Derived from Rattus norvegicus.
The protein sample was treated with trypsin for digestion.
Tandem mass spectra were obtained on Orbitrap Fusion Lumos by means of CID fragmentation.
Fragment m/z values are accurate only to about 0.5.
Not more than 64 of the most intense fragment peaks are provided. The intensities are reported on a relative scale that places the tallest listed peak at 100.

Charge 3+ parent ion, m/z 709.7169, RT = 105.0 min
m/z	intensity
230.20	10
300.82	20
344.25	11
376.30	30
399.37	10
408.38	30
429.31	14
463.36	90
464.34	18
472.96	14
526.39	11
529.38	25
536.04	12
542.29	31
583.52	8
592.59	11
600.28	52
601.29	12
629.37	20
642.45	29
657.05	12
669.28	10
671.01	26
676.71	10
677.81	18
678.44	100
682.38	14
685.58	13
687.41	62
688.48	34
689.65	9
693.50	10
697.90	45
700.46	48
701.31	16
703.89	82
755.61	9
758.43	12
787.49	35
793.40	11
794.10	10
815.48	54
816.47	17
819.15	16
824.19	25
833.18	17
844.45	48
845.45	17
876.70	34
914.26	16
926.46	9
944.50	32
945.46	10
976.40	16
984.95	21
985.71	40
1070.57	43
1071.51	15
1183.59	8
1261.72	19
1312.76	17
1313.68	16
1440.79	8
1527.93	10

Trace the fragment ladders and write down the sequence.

Precursor (3+) at m/z 709.7169: neutral mass 2126.129 Da.

y series | from C-terminus | start H2O + H+ (19.018):
y1 376.30: +357.28 = K(+229.16)
y2 463.36: +87.06 = S
y3 600.28: +136.92 = H
y4 687.41: +87.13 = S
y5 758.43: +71.02 = A
y6 815.48: +57.05 = G
y7 944.50: +129.02 = E
Subtract the last y ion from the whole peptide (MH+): 1182.64 = an unassigned stretch

b ladder, read from the N-terminal end, beginning with a proton (1.007):
b? 429.31: +428.30 = a gap that may be A + Q, after taking off the terminal +229.16 (this step gives no order)
b? 542.29: +112.98 = L/I
b? 629.37: +87.08 = S
b? 700.46: +71.09 = A
b? 787.49: +87.03 = S
b? 844.45: +56.96 = G
b? 1070.57: +226.12 = a gap that may be E + P, or L/I + L/I (this step gives no order)
b? 1183.59: +113.02 = L/I
b? 1312.76: +129.17 = E
b? 1440.79: +128.03 = a gap that may be Q, or A + G (this step gives no order)
b? 1527.93: +87.14 = S
From the last b ion to the whole peptide (MH+ - H2O): 581.20 = an unassigned stretch

The steps fix [428.30 Da]LSASG[226.12 Da]LEGASHSK[TMT6plex], where a mass stands for residues that they leave open. Each L may be isoleucine.

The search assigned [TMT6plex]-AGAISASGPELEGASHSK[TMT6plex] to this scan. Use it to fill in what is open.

[TMT6plex]-AGA weighs 428.259, for the gap of 428.30.
PE weighs 226.095, for the gap of 226.12.
Whole peptide: calculated 2126.137 Da, measured 2126.129.

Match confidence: 0.99
Peaks accounted for: 463.36: y2, 703.89: p-H2O^3, 687.41: y4, 815.48: y6, 600.28: y3, 700.46: b6, 844.45: b8, 1070.57: b10, 787.49: b7, 688.48: y4 M+1, 876.70: b17^2, 944.50: y7, 542.29: b4, 408.38: y6^2, 376.30: y1, 642.45: y10^2, 671.01: y11^2, 529.38: y8^2 or y14^3, 629.37: b5, 300.82: y3^2, 464.34: y2 M+1, 845.45: b8 M+1, 816.47: y6 M+1, 833.18: b16^2, 1312.76: b12, 914.26: y17^2, 1313.68: b12 M+1, 701.31: b6 M+1, 1071.51: b10 M+1, 429.31: b3, 682.38: b6-H2O, 472.96: y7^2, 685.58: b13^2, 657.05: b12^2, 758.43: y5, 536.04: b10^2, 601.29: y3 M+1, 592.59: b11^2, 793.40: y14^2, 344.25: y4^2, 945.46: y7 M+1, 1527.93: b15, 926.46: y7-H2O, 755.61: b15-H2O^2, 583.52: b11-H2O^2, 1440.79: b14, 1183.59: b11